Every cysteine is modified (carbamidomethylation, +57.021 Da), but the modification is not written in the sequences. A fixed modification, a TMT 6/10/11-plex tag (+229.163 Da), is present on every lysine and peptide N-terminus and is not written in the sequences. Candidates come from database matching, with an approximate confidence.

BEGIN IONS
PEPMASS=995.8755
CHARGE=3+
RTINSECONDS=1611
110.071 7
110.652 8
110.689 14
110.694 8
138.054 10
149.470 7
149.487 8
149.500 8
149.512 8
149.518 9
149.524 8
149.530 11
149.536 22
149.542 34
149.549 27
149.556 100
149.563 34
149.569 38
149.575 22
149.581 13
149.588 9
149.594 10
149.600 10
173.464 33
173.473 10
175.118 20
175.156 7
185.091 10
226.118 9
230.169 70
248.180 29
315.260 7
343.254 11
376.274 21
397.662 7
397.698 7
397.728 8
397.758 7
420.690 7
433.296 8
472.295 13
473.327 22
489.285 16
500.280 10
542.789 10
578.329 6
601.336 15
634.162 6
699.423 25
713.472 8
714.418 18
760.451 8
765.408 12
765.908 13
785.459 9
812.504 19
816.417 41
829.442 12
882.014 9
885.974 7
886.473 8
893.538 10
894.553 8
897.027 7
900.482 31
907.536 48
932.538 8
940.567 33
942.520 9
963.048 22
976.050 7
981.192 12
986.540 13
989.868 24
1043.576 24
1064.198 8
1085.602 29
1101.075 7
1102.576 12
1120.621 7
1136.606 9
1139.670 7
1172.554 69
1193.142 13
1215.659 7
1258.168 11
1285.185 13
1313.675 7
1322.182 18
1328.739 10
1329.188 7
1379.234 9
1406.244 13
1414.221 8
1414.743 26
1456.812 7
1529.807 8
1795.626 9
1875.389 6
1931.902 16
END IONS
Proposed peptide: LEEIADTTLLQKPSGDTQSPVER (very high)
PTMs: only the fixed ones; Precursor mass error: -0.8 ppm; Explained intensity: 39%; Protein: DNA-directed DNA polymerase (CTHT_0061470, G0SFB6); Measured neutral mass: 2984.605 Da; Stretches of unproven order: P13-D16, T17-S19, P20-E22
Peaks accounted for: y1 at 175.118; whole tag at 230.169; a1 at 315.260; b1 at 343.254; b2 at 472.295; y4 at 500.280; b3 at 601.336; b4 at 714.418; y12(2+) at 765.408; y12(2+) 13C at 765.908; b5 at 785.459; y7 at 816.417; y13(2+) at 829.442; y14(2+) at 885.974; y14(2+) 13C at 886.473; b6 at 900.482; b12(2+) at 907.536; y15(2+) at 942.520; precursor-H2O(3+) at 989.868; y17(2+) at 1043.576; b16(2+) at 1085.602; y18(2+) at 1101.075; b8 at 1102.576; y19(2+) at 1136.606; y11 at 1172.554; y20(2+) at 1193.142; b9 at 1215.659; y22-NH3(2+) at 1313.675; y22(2+) at 1322.182; b10 at 1328.739; b22(2+) at 1406.244; b11 at 1456.812; y12 at 1529.807

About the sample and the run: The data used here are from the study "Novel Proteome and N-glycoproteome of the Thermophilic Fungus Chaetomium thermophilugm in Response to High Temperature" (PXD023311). The sample is from Thermochaetoides thermophila. Conditions of this sample: strain: CGMCC 3.17990; material: mycelium; medium: CCM medium; time: 3 days growth; temperature: 30, 50 and 55 °C mixed in one TMT set; fraction: 15. Proteins were digested with trypsin. MS instrument: Q Exactive Plus | fragmentation: HCD.